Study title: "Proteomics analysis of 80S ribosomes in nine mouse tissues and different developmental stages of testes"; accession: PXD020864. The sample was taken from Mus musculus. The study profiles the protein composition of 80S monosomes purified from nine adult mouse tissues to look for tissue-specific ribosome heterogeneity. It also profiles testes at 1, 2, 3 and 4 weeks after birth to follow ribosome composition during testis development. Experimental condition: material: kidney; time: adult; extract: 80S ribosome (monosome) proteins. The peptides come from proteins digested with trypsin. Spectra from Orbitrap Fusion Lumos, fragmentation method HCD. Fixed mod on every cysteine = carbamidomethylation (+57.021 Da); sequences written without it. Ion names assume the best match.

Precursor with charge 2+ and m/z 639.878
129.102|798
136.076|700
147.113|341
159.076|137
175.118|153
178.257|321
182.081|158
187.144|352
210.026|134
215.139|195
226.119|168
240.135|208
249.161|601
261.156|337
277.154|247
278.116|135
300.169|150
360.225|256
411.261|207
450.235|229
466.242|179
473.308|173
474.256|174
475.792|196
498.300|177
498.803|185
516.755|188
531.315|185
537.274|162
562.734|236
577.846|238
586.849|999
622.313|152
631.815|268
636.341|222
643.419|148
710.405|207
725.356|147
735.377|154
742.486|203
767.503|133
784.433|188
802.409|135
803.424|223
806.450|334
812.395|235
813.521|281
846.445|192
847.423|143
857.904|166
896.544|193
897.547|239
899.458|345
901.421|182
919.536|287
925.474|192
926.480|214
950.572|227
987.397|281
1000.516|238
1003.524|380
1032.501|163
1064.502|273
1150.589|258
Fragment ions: 147.113 y1; 261.156 y2; 360.225 y3; 473.308 y4; 643.419 y6; 742.486 y7; 813.521 y8; 950.572 y9; 475.792 y9^2; 466.242 b4; 537.274 b5; 636.341 b6; 806.450 b8; 919.536 b9; 129.102 y1-H2O; 531.315 y10-NH3^2
Candidate sequences:
1. VTQHAVGIIVNK 99%
Formula: C57H99N17O16
Calculated mass: 1277.7456 Da
Share of listed intensity explained: 27%
Bonds covered: 8 of 11
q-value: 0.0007
Taxon: Mus musculus
Measured neutral mass: 1277.741 Da
Stretches of unproven order: V1-Q3, G7-I8